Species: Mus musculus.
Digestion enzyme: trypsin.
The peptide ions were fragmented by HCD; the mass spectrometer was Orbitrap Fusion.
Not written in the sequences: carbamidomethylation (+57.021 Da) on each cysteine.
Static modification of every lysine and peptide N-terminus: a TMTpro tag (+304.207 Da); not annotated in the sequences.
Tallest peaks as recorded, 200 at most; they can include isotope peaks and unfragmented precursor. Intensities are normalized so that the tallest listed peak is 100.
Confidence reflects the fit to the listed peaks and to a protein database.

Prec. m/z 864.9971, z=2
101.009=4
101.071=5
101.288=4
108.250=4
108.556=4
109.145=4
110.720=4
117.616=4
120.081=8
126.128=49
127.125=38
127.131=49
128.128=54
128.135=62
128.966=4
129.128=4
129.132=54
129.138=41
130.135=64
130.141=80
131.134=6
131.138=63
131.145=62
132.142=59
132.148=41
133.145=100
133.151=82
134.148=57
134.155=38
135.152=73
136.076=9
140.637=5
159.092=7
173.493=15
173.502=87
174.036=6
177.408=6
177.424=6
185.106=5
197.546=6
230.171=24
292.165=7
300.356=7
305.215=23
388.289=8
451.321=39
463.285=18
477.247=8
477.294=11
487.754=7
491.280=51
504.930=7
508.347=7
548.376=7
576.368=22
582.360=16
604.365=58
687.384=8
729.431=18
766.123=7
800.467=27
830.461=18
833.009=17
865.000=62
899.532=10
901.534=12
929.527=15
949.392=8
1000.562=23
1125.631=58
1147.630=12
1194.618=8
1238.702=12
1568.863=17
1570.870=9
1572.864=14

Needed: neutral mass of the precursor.
1727.980 Da, found by subtracting 1.00728 from the m/z and multiplying the difference by 2.

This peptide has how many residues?
10 residues in total.

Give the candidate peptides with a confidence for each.
1. GEIPEVAFMK	very high

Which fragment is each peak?
120.081  imm(F)
126.128  reporter ion
127.125  reporter ion
127.131  reporter ion
128.128  reporter ion
128.135  reporter ion
129.128  reporter ion
129.132  reporter ion
129.138  reporter ion
130.135  reporter ion
130.141  reporter ion
131.134  reporter ion
131.138  reporter ion
131.145  reporter ion
132.142  reporter ion
132.148  reporter ion
133.145  reporter ion
133.151  reporter ion
134.148  reporter ion
134.155  reporter ion
135.152  reporter ion
305.215  intact tag
451.321  y1
463.285  a2
491.280  b2
576.368  a3
582.360  y2
604.365  b3
729.431  y3
800.467  y4
830.461  b5
865.000  precursor 2+
899.532  y5
901.534  a6
929.527  b6
1000.562  b7
1125.631  y7
1147.630  b8
1238.702  y8

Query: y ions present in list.
y1, y2, y3, y4, y5, y7 and y8.

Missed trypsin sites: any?
It has none.

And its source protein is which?
Nuclear RNA export factor 1 (Nxf1, Q99JX7), residues 609 to 618.

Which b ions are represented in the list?
b2, b3, b5, b6, b7 and b8.